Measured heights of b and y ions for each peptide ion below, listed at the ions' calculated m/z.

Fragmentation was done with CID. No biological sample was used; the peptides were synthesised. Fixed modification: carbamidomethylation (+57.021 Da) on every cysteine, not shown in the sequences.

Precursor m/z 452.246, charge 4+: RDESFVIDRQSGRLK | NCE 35
Masse 139.438 Int. 1 y3³⁺
Masse 147.113 Int. 1 y1
Masse 158.445 Int. 1 y4³⁺
Masse 187.455 Int. 1 y5³⁺
Masse 201.093 Int. 1 b3²⁺
Masse 230.142 Int. 1 y6³⁺
Masse 237.163 Int. 1 y4²⁺
Masse 244.609 Int. 1 b4²⁺
Masse 260.197 Int. 1 y2
Masse 272.135 Int. 1 b2
Masse 280.679 Int. 1 y5²⁺
Masse 282.175 Int. 3 y7³⁺
Masse 318.143 Int. 1 b5²⁺
Masse 320.518 Int. 1 y8³⁺
Masse 344.709 Int. 1 y6²⁺
Masse 367.677 Int. 1 b6²⁺
Masse 373.524 Int. 1 b9³⁺
Masse 401.178 Int. 2 b3
Masse 416.211 Int. 1 b10³⁺
Masse 416.298 Int. 1 y3
Masse 422.759 Int. 4 y7²⁺
Masse 424.219 Int. 1 b7²⁺
Masse 445.221 Int. 1 b11³⁺
Masse 464.229 Int. 1 b12³⁺
Masse 469.269 Int. 1 y12³⁺
Masse 473.319 Int. 6 y4
Masse 488.210 Int. 13 b4
Masse 512.283 Int. 1 y13³⁺
Masse 516.262 Int. 1 b13³⁺
Masse 536.815 Int. 100 y9²⁺
Masse 553.957 Int. 1 b14³⁺
Masse 560.352 Int. 4 y5
Masse 586.349 Int. 28 y10²⁺
Masse 623.812 Int. 1 b10²⁺
Masse 635.278 Int. 29 b5
Masse 659.883 Int. 4 y11²⁺
Masse 667.328 Int. 1 b11²⁺
Masse 688.410 Int. 1 y6
Masse 703.399 Int. 1 y12²⁺
Masse 734.347 Int. 6 b6
Masse 825.434 Int. 1 y14²⁺
Masse 844.511 Int. 1 y7
Masse 847.431 Int. 1 b7
Masse 959.538 Int. 1 y8
Masse 962.458 Int. 1 b8

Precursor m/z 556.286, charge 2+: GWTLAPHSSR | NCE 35
Masse 175.119 Int. 8 y1
Masse 244.108 Int. 69 b2
Masse 262.151 Int. 12 y2
Masse 292.151 Int. 5 y5²⁺
Masse 345.156 Int. 14 b3
Masse 349.183 Int. 8 y3
Masse 382.198 Int. 6 b7²⁺
Masse 384.212 Int. 8 y7²⁺
Masse 425.714 Int. 12 b8²⁺
Masse 434.735 Int. 33 y8²⁺
Masse 458.240 Int. 15 b4
Masse 469.230 Int. 8 b9²⁺
Masse 486.242 Int. 6 y4
Masse 527.775 Int. 63 y9²⁺
Masse 529.277 Int. 55 b5
Masse 583.295 Int. 100 y5
Masse 626.330 Int. 2 b6
Masse 654.332 Int. 39 y6
Masse 763.389 Int. 3 b7
Masse 767.416 Int. 27 y7
Masse 850.421 Int. 26 b8
Masse 868.464 Int. 29 y8
Masse 937.453 Int. 6 b9

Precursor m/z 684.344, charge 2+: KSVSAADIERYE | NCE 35
Masse 216.134 Int. 2 b2
Masse 311.124 Int. 6 y2
Masse 315.203 Int. 5 b3
Masse 330.172 Int. 1 b7²⁺
Masse 386.714 Int. 1 b8²⁺
Masse 402.235 Int. 3 b4
Masse 448.211 Int. 1 y7²⁺
Masse 451.235 Int. 1 b9²⁺
Masse 467.225 Int. 17 y3
Masse 473.272 Int. 10 b5
Masse 527.246 Int. 3 y9²⁺
Masse 529.285 Int. 15 b10²⁺
Masse 544.309 Int. 17 b6
Masse 596.267 Int. 35 y4
Masse 610.817 Int. 100 b11²⁺
Masse 620.296 Int. 9 y11²⁺
Masse 659.336 Int. 29 b7
Masse 709.352 Int. 49 y5
Masse 772.420 Int. 6 b8
Masse 824.378 Int. 37 y6
Masse 895.416 Int. 49 y7
Masse 901.463 Int. 9 b9
Masse 966.453 Int. 30 y8
Masse 1053.485 Int. 46 y9
Masse 1057.564 Int. 3 b10
Masse 1152.553 Int. 28 y10
Masse 1220.627 Int. 5 b11
Masse 1239.585 Int. 52 y11

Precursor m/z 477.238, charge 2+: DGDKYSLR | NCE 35
Masse 173.056 Int. 1 b2
Masse 175.119 Int. 4 y1
Masse 288.083 Int. 3 b3
Masse 288.203 Int. 3 y2
Masse 290.124 Int. 1 b5²⁺
Masse 333.640 Int. 18 b6²⁺
Masse 333.700 Int. 18 y5²⁺
Masse 375.235 Int. 15 y3
Masse 390.182 Int. 1 b7²⁺
Masse 391.214 Int. 8 y6²⁺
Masse 416.178 Int. 2 b4
Masse 419.725 Int. 100 y7²⁺
Masse 538.298 Int. 40 y4
Masse 579.241 Int. 4 b5
Masse 666.273 Int. 7 b6
Masse 666.393 Int. 7 y5
Masse 779.357 Int. 3 b7
Masse 781.420 Int. 1 y6
Masse 838.442 Int. 1 y7

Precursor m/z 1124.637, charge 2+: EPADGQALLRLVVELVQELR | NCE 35
Masse 417.246 Int. 1 y3
Masse 470.188 Int. 1 b5
Masse 526.280 Int. 1 b10²⁺
Masse 545.304 Int. 1 y4
Masse 598.247 Int. 1 b6
Masse 599.364 Int. 1 y10²⁺
Masse 644.373 Int. 1 y5
Masse 677.414 Int. 1 y11²⁺
Masse 681.891 Int. 1 b13²⁺
Masse 746.412 Int. 1 b14²⁺
Masse 757.457 Int. 3 y6
Masse 782.368 Int. 1 b8
Masse 790.498 Int. 1 y13²⁺
Masse 826.017 Int. 1 y14²⁺
Masse 852.488 Int. 1 b16²⁺
Masse 886.499 Int. 1 y7
Masse 890.046 Int. 2 y15²⁺
Masse 895.452 Int. 2 b9
Masse 918.557 Int. 100 y16²⁺
Masse 976.070 Int. 21 y17²⁺
Masse 985.568 Int. 4 y8
Masse 1011.589 Int. 9 y18²⁺
Masse 1037.581 Int. 1 b19²⁺
Masse 1051.553 Int. 5 b10
Masse 1060.115 Int. 34 y19²⁺
Masse 1084.636 Int. 1 y9
Masse 1164.637 Int. 1 b11
Masse 1197.720 Int. 1 y10
Masse 1263.706 Int. 1 b12
Masse 1353.821 Int. 1 y11
Masse 1362.774 Int. 1 b13
Masse 1466.905 Int. 1 y12
Masse 1491.817 Int. 1 b14
Masse 1579.989 Int. 1 y13
Masse 1779.085 Int. 1 y15
Masse 1832.028 Int. 1 b17
Masse 1836.107 Int. 1 y16
Masse 1951.134 Int. 1 y17
Masse 1961.070 Int. 1 b18

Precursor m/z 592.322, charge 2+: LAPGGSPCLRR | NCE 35
Masse 175.119 Int. 5 y1
Masse 185.128 Int. 1 b2
Masse 282.181 Int. 1 b3
Masse 331.220 Int. 1 y2
Masse 339.203 Int. 3 b4
Masse 351.197 Int. 2 y5²⁺
Masse 394.713 Int. 3 y6²⁺
Masse 396.224 Int. 1 b5
Masse 423.224 Int. 2 y7²⁺
Masse 444.304 Int. 1 y3
Masse 451.735 Int. 3 y8²⁺
Masse 483.256 Int. 10 b6
Masse 500.261 Int. 100 y9²⁺
Masse 505.266 Int. 2 b10²⁺
Masse 535.780 Int. 8 y10²⁺
Masse 580.309 Int. 1 b7
Masse 604.335 Int. 1 y4
Masse 701.388 Int. 3 y5
Masse 740.340 Int. 1 b8
Masse 788.420 Int. 1 y6
Masse 845.441 Int. 1 y7
Masse 853.424 Int. 1 b9
Masse 902.463 Int. 2 y8
Masse 999.515 Int. 2 y9
Masse 1009.525 Int. 9 b10
Masse 1070.552 Int. 1 y10

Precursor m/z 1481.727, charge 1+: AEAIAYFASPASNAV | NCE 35
Masse 558.288 Int. 27 y6
Masse 619.309 Int. 1 b6
Masse 645.320 Int. 25 y7
Masse 716.357 Int. 9 y8
Masse 766.377 Int. 7 b7
Masse 837.414 Int. 11 b8
Masse 863.426 Int. 15 y9
Masse 924.446 Int. 31 b9
Masse 1021.499 Int. 2 b10
Masse 1026.489 Int. 15 y10
Masse 1092.536 Int. 14 b11
Masse 1097.526 Int. 11 y11
Masse 1179.568 Int. 13 b12
Masse 1210.610 Int. 4 y12
Masse 1281.647 Int. 5 y13
Masse 1293.611 Int. 19 b13
Masse 1364.648 Int. 100 b14
Masse 1410.690 Int. 1 y14

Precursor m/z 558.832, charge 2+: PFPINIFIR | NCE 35
Masse 175.119 Int. 1 y1
Masse 245.128 Int. 22 b2
Masse 274.681 Int. 1 y4²⁺
Masse 288.203 Int. 1 y2
Masse 342.181 Int. 1 b3
Masse 388.245 Int. 1 y6²⁺
Masse 435.271 Int. 2 y3
Masse 436.771 Int. 46 y7²⁺
Masse 455.265 Int. 1 b4
Masse 510.305 Int. 7 y8²⁺
Masse 548.355 Int. 1 y4
Masse 569.308 Int. 1 b5
Masse 662.398 Int. 5 y5
Masse 682.392 Int. 1 b6
Masse 775.482 Int. 3 y6
Masse 829.461 Int. 1 b7
Masse 872.535 Int. 100 y7
Masse 942.545 Int. 1 b8
Masse 1019.604 Int. 1 y8

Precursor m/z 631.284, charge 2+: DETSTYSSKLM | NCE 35
Masse 245.077 Int. 9 b2
Masse 263.142 Int. 21 y2
Masse 283.154 Int. 1 y5²⁺
Masse 346.124 Int. 10 b3
Masse 391.237 Int. 10 y3
Masse 415.210 Int. 6 y7²⁺
Masse 433.157 Int. 2 b4
Masse 478.269 Int. 12 y4
Masse 500.217 Int. 22 b9²⁺
Masse 509.250 Int. 8 y9²⁺
Masse 534.204 Int. 8 b5
Masse 556.759 Int. 36 b10²⁺
Masse 565.301 Int. 36 y5
Masse 573.771 Int. 6 y10²⁺
Masse 697.268 Int. 13 b6
Masse 728.365 Int. 29 y6
Masse 784.300 Int. 6 b7
Masse 829.412 Int. 14 y7
Masse 871.332 Int. 10 b8
Masse 916.444 Int. 17 y8
Masse 999.427 Int. 69 b9
Masse 1017.492 Int. 17 y9
Masse 1112.511 Int. 100 b10